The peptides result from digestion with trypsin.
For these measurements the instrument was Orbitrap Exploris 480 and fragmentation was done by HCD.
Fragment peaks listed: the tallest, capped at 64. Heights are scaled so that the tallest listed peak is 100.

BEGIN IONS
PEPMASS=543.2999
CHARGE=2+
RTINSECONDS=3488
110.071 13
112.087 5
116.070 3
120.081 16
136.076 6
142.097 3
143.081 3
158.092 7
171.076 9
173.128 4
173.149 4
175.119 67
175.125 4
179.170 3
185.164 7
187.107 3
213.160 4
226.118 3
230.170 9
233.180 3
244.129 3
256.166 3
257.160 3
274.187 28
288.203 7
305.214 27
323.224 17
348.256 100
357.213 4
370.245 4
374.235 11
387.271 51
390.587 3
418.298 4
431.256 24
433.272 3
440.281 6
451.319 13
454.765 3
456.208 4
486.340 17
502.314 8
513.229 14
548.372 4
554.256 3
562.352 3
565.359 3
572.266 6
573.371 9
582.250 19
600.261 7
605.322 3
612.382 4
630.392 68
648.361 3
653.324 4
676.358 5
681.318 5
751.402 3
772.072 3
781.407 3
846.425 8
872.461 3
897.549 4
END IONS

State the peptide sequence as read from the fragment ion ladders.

Taking the precursor at m/z 543.2999 with its charge of 2+, we get a neutral mass of 1084.585 Da.

Take water plus a proton (19.018) as the start and read the y series from the C-terminus:
y1 175.119: +156.101 = R
y2 274.187: +99.068 = V
y3 387.271: +113.084 = L/I
y4 486.340: +99.069 = V
y5 573.371: +87.031 = S
y6 630.392: +57.021 = G
What remains between the final y ion and the whole peptide (MH+)? 455.20 = C(+47.98) with the terminal +304.21

b series, read from the N-terminus, beginning at a proton (1.007):
b1 456.208: +455.201 = C(+47.98) with the terminal +304.21
b2 513.229: +57.021 = G
b3 600.261: +87.032 = S

Peptide matched to the spectrum: [TMTpro]-C[Trioxidation]GSVLVR, computed mass 1084.587 Da. The steps do not tell L from I, so the letters chosen there are not shown by the ladders.

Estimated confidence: highly likely, 90%
Fragment assignments: 112.087 = imm(R-NH3) | 158.092 = y1-NH3 | 175.119 = y1 | 185.164 = internal VL-CO | 187.107 = internal SV | 213.160 = internal VL | 226.118 = internal GSV-H2O | 244.129 = internal GSV | 257.160 = y2-NH3 | 274.187 = y2 | 305.214 = cleaved tag | 357.213 = internal GSVL | 370.245 = y3-NH3 | 387.271 = y3 | 456.208 = b1 | 486.340 = y4 | 513.229 = b2 | 572.266 = a3 | 573.371 = y5 | 582.250 = b3-H2O | 600.261 = b3 | 612.382 = y6-H2O | 630.392 = y6 | 681.318 = b4-H2O